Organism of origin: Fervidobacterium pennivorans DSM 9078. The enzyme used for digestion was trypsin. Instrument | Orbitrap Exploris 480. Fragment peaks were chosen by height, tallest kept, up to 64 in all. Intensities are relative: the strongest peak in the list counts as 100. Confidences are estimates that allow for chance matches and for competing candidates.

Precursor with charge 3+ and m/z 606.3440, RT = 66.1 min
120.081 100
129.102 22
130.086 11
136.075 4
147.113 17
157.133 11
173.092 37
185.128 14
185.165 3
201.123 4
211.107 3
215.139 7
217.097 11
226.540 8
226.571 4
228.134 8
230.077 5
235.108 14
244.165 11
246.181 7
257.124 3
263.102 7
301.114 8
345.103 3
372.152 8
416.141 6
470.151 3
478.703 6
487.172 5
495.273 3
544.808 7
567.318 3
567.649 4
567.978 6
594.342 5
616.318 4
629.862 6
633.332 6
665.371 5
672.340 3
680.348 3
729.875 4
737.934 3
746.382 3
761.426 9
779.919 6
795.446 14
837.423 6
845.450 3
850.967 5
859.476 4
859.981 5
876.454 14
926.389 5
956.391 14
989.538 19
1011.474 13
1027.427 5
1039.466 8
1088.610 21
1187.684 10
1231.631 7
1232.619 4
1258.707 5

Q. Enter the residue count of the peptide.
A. It has 15 residues.

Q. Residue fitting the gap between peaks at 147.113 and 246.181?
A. For a gap of 99.068, the match is valine (V), with residue mass 99.068.

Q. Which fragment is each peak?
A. 147.11: y1, 246.18: y2, 737.93: y12++, 795.45: y13++, 859.48: y14++, 228.13: b2, 729.88: b12++, 129.10: y1-H2O, 130.09: y1-NH3, 850.97: y14-NH3++, 211.11: b2-NH3, 120.08: immonium F, 859.98: y14++ isotope

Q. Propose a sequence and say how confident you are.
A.
1) VQDFKDRDLLVEIVK | 0.99

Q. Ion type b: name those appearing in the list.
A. b2 and b12.